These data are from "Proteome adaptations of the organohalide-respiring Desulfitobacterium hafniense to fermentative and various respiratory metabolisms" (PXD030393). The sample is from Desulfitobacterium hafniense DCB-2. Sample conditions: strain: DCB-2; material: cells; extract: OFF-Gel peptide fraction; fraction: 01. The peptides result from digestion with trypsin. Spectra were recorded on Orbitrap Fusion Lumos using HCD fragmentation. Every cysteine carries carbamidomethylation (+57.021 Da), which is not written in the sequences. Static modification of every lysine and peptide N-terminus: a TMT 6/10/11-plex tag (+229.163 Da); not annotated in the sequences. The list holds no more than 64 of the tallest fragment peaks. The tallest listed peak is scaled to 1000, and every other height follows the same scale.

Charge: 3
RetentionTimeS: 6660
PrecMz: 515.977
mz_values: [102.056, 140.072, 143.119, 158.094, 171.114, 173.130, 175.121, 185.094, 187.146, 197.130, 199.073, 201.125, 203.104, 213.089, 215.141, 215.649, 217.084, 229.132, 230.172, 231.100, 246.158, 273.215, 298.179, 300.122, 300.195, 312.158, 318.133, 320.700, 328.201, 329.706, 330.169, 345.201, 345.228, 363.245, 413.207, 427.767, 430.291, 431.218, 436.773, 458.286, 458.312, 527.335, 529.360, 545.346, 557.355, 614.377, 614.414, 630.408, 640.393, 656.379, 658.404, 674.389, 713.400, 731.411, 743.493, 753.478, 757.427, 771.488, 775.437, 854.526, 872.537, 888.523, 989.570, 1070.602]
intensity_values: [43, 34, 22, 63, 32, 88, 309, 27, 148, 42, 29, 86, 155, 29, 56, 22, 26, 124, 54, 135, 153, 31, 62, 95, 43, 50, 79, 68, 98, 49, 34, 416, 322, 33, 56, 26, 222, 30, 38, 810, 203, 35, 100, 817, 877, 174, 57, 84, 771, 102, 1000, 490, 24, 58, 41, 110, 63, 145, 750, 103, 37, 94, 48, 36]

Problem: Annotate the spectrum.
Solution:
ion	m/z
y1	175.12
y2	246.16
y3	345.23
y4	458.31
y5	545.35
y6	674.39
y7	775.44
y8	888.52
y9	989.57
b1	345.20
b2	458.29
b3	557.36
b4	658.40
b5	771.49
b6	872.54
y1-NH3	158.09
y2-NH3	229.13
y3-NH3	328.20
y5-H2O	527.34
y6-H2O	656.38
y7-H2O	757.43
b4-H2O	640.39
b5-H2O	753.48
b6-H2O	854.53
b8-H2O	1070.60
a2	430.29
a3	529.36
a4	630.41
a5	743.49
VA-CO internal	143.12
VA internal	171.11
VT-CO internal	173.13
TI-CO internal	187.15
TI-H2O internal	197.13
ES-H2O internal	199.07
VT internal	201.13
TE-CO internal	203.10
TE-H2O internal	213.09
TI internal	215.14
ES internal	217.08
TE internal	231.10
TES-H2O internal	300.12
SIV internal	300.20
ESI-H2O internal	312.16
TES internal	318.13
ESI internal	330.17
ITES internal	431.22
immonium E	102.06
whole tag	230.17

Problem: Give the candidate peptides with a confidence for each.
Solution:
* DIVTITESIVAR (prob. 99%)

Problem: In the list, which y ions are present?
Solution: y1, y2, y3, y4, y5, y6, y7, y8 and y9.

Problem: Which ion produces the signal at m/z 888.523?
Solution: For m/z 888.523, the assignment is y8: the last 8 residues (ITESIVAR), charge 1+.